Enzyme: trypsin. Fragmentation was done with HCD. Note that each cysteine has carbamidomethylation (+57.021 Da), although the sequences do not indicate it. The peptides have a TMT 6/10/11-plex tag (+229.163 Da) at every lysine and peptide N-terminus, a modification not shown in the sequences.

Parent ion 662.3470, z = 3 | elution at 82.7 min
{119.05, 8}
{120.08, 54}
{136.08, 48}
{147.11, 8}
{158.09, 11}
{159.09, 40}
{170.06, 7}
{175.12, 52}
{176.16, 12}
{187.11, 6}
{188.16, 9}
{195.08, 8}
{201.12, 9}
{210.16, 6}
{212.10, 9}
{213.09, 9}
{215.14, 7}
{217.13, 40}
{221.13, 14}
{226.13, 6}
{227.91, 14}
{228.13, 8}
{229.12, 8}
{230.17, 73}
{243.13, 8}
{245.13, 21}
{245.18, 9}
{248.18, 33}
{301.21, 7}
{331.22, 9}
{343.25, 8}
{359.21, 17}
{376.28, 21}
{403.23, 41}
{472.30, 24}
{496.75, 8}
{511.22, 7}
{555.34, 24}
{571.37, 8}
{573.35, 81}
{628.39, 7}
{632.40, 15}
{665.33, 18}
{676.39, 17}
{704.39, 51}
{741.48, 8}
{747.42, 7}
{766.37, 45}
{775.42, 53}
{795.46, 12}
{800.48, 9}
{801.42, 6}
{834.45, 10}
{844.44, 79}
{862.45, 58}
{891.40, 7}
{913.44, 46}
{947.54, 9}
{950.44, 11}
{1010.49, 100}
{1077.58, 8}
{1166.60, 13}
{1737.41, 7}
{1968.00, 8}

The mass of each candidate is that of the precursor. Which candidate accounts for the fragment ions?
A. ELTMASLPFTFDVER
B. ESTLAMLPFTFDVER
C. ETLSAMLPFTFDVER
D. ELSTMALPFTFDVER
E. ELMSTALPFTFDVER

The answer is A. Looking at matched b and y ions, we get 12 for A, 8 for B, 9 for C, 9 for D and 9 for E.

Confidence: 99%
Peaks accounted for: {"imm F": 120.08, "y1-NH3": 158.09, "y1": 175.12, "internal SL": 201.12, "internal LT": 215.14, "internal PF-CO": 217.13, "internal VE": 229.12, "intact tag": 230.17, "internal PF": 245.13, "a1": 331.22, "b1": 359.21, "y3": 403.23, "b2": 472.30, "y8-H2O^2+": 496.75, "internal FTFD": 511.22, "b3-H2O": 555.34, "b3": 573.35, "y5": 665.33, "a4": 676.39, "b4": 704.39, "y6": 766.37, "b5": 775.42, "a6": 834.45, "b6-H2O": 844.44, "b6": 862.45, "y7": 913.44, "y8": 1010.49}